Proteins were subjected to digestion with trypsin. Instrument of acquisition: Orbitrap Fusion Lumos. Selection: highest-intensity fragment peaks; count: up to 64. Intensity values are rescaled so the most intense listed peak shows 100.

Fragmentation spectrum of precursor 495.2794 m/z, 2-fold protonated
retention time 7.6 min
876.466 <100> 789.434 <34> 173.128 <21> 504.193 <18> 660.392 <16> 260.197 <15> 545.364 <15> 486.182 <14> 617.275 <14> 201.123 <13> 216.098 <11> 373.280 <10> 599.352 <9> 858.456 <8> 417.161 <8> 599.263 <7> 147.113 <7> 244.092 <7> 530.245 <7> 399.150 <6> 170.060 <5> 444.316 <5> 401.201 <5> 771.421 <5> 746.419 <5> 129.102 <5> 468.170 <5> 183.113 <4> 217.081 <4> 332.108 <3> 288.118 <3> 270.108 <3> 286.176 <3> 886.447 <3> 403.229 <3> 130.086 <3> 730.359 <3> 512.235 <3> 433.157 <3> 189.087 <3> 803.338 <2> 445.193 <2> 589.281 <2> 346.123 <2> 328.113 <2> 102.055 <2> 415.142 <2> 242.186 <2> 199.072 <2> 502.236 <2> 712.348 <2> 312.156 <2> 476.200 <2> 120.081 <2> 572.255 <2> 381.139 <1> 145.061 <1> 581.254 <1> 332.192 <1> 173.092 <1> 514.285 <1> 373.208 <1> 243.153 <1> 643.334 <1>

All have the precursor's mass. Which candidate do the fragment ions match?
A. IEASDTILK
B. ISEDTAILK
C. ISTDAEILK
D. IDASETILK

B - ISEDTAILK. Matching the b and y ions to the spectrum gives 7 for A, 12 for B, 8 for C and 6 for D.

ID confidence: firm, 99%
Fragment assignments: 876.466 (y8) | 789.434 (y7) | 173.128 (a2) | 660.392 (y6) | 260.197 (y2) | 545.364 (y5) | 617.275 (b6) | 201.123 (b2) | 373.280 (y3) | 858.456 (y8-H2O) | 417.161 (internal EDTA) | 599.263 (b6-H2O) | 147.113 (y1) | 444.316 (y4) | 401.201 (internal DTAI) | 771.421 (y7-H2O) | 129.102 (y1-H2O) | 183.113 (b2-H2O) | 217.081 (internal SE) | 332.108 (internal SED) | 288.118 (internal DTA) | 270.108 (internal DTA-H2O) | 286.176 (internal TAI) | 130.086 (y1-NH3) | 730.359 (b7) | 433.157 (internal SEDT) | 189.087 (internal SE-CO) | 445.193 (b4) | 589.281 (a6) | 346.123 (internal EDT) | 328.113 (internal EDT-H2O) | 102.055 (immonium E) | 242.186 (y2-H2O) | 199.072 (internal SE-H2O) | 712.348 (b7-H2O) | 312.156 (b3-H2O) | 173.092 (internal TA)